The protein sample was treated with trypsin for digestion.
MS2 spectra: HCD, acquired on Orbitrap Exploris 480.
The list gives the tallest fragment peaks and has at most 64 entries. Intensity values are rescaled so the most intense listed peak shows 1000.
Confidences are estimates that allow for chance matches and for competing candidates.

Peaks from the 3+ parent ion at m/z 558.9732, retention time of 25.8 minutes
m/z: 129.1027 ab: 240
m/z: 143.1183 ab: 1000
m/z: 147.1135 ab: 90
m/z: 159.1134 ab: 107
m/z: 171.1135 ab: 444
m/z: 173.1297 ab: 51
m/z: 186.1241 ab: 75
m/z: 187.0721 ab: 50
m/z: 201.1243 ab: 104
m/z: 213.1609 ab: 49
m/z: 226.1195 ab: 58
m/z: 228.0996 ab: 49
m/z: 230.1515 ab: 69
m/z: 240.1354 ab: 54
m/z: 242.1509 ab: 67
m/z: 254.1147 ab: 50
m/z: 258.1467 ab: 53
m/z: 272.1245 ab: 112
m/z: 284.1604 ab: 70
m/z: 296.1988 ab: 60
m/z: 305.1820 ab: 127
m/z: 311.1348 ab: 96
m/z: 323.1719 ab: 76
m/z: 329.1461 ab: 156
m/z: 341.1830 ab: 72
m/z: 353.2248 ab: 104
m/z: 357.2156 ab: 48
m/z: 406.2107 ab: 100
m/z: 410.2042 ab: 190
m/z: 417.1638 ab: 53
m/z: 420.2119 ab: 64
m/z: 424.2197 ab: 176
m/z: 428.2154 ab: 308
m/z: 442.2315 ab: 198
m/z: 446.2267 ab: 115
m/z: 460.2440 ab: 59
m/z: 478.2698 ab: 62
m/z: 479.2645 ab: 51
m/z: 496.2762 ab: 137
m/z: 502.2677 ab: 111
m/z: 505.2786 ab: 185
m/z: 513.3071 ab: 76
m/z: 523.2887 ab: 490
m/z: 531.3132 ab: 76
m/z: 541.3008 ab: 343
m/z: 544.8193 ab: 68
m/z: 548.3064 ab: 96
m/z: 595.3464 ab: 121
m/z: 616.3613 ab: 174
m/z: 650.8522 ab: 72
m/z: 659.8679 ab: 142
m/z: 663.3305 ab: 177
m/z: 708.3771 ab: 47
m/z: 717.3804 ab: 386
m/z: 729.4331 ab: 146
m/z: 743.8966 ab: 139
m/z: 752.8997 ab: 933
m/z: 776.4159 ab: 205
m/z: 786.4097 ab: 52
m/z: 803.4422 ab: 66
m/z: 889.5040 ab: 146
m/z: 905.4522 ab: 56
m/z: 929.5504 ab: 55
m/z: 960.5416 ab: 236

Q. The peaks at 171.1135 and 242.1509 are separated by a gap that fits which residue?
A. Spacing 71.0374 -> alanine (A), residue mass 71.0371.

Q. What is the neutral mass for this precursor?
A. 1673.898 Da, found by subtracting 1.00728 from the m/z and multiplying the difference by 3.

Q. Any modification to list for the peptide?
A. Nope.

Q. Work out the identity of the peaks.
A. y(1) +K (147.1135), y(3) +GT (305.1820), y(4) +D (420.2119), y(5) +K (548.3064), y(6) +D (663.3305), y(7) +L (776.4159), y(8) +L (889.5040), y(9) +A (960.5416), y(10)^2+ +K (544.8193), y(11)^2+ +T (595.3464), y(12)^2+ +E (659.8679), y(13)^2+ +D (717.3804), y(14)^2+ +A (752.8997), y(14)^3+ (502.2677), b(2) +GL (171.1135), b(3) +A (242.1509), b(8) (786.4097), y(1)-H2O (129.1027), y(2)-H2O (230.1515), y(13)-H2O^2+ (708.3771), y(14)-H2O^2+ (743.8966), a(2) (143.1183), internal-AD (187.0721), internal-LDK (357.2156), internal-ADET (417.1638)

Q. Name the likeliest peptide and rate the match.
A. GLADETKALLDKDGTK
Probability: 0.99